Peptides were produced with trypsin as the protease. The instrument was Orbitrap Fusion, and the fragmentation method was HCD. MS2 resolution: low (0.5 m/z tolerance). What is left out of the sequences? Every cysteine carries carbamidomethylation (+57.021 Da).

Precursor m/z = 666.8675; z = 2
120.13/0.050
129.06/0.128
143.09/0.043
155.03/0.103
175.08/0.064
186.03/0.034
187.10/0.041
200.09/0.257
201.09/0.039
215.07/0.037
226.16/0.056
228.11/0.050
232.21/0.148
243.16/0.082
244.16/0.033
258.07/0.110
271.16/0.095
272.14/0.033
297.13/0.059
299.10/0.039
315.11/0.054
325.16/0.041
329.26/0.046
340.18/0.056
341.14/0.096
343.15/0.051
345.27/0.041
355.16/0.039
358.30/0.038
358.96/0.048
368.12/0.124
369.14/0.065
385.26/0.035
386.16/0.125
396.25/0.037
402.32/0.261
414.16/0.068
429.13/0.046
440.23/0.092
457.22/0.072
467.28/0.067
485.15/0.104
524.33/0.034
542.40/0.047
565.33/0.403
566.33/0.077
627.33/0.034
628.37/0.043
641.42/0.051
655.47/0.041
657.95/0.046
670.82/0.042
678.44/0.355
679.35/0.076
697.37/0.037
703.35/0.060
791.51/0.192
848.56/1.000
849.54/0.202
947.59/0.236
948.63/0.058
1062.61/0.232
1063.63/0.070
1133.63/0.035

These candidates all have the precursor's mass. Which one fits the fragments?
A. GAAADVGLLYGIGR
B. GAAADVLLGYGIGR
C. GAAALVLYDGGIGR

A, that is, GAAADVGLLYGIGR.

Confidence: 0.99
Marked peaks: 848.56 y8; 565.33 y5; 678.44 y6; 402.32 y4; 200.09 b3; 947.59 y9; 1062.61 y10; 849.54 y8 iso1; 791.51 y7; 232.21 y2; 129.06 b2; 386.16 b5; 368.12 b5-H2O; 485.15 b6; 271.16 b4; 243.16 a4; 566.33 y5 iso1; 679.35 y6 iso1; 457.22 a6; 1063.63 y10 iso1; 467.28 b6-H2O; 175.08 y1; 948.63 y9 iso1; 542.40 b7; 657.95 parent-H2O 2+; 655.47 b8; 345.27 y3; 215.07 y2-NH3; 396.25 y7 2+; 385.26 y4-NH3; 1133.63 y11; 627.33 a8; 524.33 b7-H2O